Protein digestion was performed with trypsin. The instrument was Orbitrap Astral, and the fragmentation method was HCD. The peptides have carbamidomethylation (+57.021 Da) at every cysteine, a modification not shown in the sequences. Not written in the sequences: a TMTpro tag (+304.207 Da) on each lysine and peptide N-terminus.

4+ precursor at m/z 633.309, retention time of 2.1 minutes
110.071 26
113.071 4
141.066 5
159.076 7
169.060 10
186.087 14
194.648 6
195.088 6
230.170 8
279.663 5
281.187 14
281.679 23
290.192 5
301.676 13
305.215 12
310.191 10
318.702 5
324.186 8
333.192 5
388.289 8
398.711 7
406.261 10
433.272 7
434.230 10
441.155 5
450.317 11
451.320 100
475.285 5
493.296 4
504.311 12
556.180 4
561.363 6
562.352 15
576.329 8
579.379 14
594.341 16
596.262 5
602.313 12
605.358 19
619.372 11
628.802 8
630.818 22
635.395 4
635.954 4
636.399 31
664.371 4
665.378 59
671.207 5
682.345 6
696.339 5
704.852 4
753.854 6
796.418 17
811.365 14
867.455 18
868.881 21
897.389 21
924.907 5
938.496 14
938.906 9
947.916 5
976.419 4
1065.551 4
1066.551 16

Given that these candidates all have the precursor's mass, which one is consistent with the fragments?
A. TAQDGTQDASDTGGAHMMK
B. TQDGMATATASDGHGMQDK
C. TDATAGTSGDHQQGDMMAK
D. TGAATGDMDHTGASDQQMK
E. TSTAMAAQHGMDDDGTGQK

E - TSTAMAAQHGMDDDGTGQK. Matching the b and y ions to the spectrum gives 3 for A, 2 for B, 3 for C, 3 for D and 22 for E.

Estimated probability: 99%
Ion assignments: 451.320 -> y1, 579.379 -> y2, 290.192 -> y2²⁺, 636.399 -> y3, 318.702 -> y3²⁺, 406.261 -> b1, 493.296 -> b2, 594.341 -> b3, 665.378 -> b4, 796.418 -> b5, 867.455 -> b6, 938.496 -> b7, 1066.551 -> b8, 602.313 -> b9²⁺, 630.818 -> b10²⁺, 696.339 -> b11²⁺, 753.854 -> b12²⁺, 811.365 -> b13²⁺, 868.881 -> b14²⁺, 897.389 -> b15²⁺, 947.916 -> b16²⁺, 976.419 -> b17²⁺, 561.363 -> y2-H2O, 562.352 -> y2-NH3, 281.679 -> y2-NH3²⁺, 619.372 -> y3-NH3, 310.191 -> y3-NH3²⁺, 924.907 -> y15-NH3²⁺, 475.285 -> b2-H2O, 576.329 -> b3-H2O, 938.906 -> b16-H2O²⁺, 628.802 -> precursor-H2O⁴⁺, 141.066 -> GT-H2O internal, 159.076 -> GT internal, 186.087 -> GQ internal, 195.088 -> HG internal, 441.155 -> HGMD internal, 110.071 -> imm H, 305.215 -> cleaved tag